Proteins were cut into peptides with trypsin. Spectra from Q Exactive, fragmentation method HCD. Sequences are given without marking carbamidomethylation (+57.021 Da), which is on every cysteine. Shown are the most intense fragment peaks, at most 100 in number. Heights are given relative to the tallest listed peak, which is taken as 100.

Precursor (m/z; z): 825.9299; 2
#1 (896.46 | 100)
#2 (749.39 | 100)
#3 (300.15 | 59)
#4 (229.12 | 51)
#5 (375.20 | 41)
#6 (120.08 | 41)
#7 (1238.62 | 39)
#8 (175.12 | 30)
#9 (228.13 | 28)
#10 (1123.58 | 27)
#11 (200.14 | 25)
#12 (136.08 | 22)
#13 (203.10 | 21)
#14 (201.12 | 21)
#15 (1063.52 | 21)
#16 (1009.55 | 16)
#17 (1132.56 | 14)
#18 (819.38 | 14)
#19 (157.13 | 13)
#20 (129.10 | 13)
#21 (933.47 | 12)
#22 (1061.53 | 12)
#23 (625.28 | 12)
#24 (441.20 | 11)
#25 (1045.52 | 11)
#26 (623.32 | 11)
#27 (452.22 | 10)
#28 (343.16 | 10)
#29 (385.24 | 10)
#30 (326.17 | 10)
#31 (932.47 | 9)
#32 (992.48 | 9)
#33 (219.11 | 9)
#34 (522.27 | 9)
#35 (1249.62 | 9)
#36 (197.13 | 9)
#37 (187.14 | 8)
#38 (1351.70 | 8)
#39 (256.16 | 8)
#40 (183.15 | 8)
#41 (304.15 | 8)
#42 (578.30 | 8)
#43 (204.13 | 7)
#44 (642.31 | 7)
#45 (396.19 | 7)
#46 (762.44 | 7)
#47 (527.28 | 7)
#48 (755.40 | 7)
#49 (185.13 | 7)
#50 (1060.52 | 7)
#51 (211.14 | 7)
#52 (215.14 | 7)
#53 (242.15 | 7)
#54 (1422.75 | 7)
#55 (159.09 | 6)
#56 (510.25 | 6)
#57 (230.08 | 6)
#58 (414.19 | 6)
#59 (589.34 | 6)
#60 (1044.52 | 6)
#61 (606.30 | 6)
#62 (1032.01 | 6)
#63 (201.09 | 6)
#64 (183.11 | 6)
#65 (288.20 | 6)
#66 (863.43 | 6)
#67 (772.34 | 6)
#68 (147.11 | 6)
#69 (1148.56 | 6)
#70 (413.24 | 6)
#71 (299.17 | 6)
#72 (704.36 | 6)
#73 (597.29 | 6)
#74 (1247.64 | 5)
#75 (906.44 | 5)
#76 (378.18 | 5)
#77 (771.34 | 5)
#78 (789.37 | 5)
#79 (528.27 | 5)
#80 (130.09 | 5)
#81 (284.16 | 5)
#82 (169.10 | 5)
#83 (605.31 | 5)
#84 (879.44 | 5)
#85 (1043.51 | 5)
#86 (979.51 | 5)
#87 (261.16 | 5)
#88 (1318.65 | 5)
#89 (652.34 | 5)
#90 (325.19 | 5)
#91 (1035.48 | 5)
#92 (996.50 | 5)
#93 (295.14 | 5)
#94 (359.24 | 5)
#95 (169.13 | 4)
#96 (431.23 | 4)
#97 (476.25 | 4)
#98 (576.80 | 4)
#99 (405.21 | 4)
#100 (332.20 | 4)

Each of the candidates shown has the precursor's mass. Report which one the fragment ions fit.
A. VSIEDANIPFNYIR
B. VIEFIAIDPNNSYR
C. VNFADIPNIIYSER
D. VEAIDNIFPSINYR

Choose D, VEAIDNIFPSINYR. b and y ions that find a matching peak: 2 for A, 1 for B, 1 for C and 16 for D.

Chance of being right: 99%
Fragment annotation: immonium F (120.08), immonium Y (136.08), int. AI-CO (157.13), y1 (175.12), int. AI (185.13), int. NI-CO (200.14), int. EA (201.09), a2 (201.12), int. NI (228.13), b2 (229.12), int. DN (230.08), int. IF (261.16), b3 (300.15), int. IDN (343.16), int. NIF (375.20), a4 (385.24), b4 (413.24), y3 (452.22), b5-H2O (510.25), b5 (528.27), b6-NH3 (625.28), b6 (642.31), y5 (652.34), y6 (749.39), b7 (755.40), y7-NH3 (879.44), y7 (896.46), y8 (1009.55), y9 (1123.58), y10 (1238.62), y11 (1351.70), y12 (1422.75)